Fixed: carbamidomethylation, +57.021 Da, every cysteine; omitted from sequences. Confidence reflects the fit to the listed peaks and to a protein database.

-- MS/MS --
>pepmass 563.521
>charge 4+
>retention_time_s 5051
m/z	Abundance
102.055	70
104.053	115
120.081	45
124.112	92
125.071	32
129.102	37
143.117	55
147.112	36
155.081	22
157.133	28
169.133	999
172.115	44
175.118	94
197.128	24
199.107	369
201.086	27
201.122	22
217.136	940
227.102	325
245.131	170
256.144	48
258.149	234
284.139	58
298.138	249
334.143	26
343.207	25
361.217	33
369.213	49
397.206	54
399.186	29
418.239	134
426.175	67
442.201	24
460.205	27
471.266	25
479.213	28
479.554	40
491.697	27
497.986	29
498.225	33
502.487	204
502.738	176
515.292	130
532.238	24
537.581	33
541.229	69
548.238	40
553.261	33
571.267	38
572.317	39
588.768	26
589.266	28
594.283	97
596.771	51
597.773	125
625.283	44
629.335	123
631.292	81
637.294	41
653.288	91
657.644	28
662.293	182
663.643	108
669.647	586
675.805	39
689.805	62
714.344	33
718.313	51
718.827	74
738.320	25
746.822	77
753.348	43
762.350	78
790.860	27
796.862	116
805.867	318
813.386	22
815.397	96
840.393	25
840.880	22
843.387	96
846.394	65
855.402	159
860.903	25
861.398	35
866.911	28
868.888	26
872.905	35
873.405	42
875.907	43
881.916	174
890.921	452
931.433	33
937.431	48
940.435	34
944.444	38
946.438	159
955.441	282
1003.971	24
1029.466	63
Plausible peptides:
#1 IMPEAVSSIEIVEGEGGPGSVR + a calcium ion in place of two protons (+37.947 Da) (site open) [high]
Protein: Bet v I/Major latex protein domain-containing protein (AXG93_4776s1230, A0A176VSB3)
Labelled peaks: E immonium (102.055) | M immonium (104.053) | internal GP (155.081) | y1 (175.118) | internal PE-CO (199.107) | internal EA (201.086) | internal SI (201.122) | a2 (217.136) | internal PE (227.102) | b2 (245.131) | y5++ (258.149) | internal PEA (298.138) | y3-H2O (343.207) | y3 (361.217) | internal PEAV (397.206) | y4 (418.239) | y10++ (491.697) | y20++++ (502.487) | y20++++ M+1 (502.738) | y5 (515.292) | y11++ (541.229) | internal PEAVSS (571.267) | y6 (572.317) | y12-H2O++ (588.768) | y12-H2O++ M+1 (589.266) | y12++ (597.773) | y7 (629.335) | y13-H2O++ (653.288) | y13++ (662.293) | y15-H2O++ (753.348) | y15++ (762.350) | y16-H2O++ (796.862) | y16++ (805.867) | b8 (815.397) | y17-H2O++ (846.394) | y17++ (855.402) | y18-H2O++ (881.916) | y18++ (890.921) | y19-H2O++ (946.438) | y19++ (955.441) | y20++ (1003.971)

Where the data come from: Source organism: Marchantia polymorpha. Enzymatic digestion was performed using trypsin. Instrument and fragmentation method: Q Exactive Plus, HCD.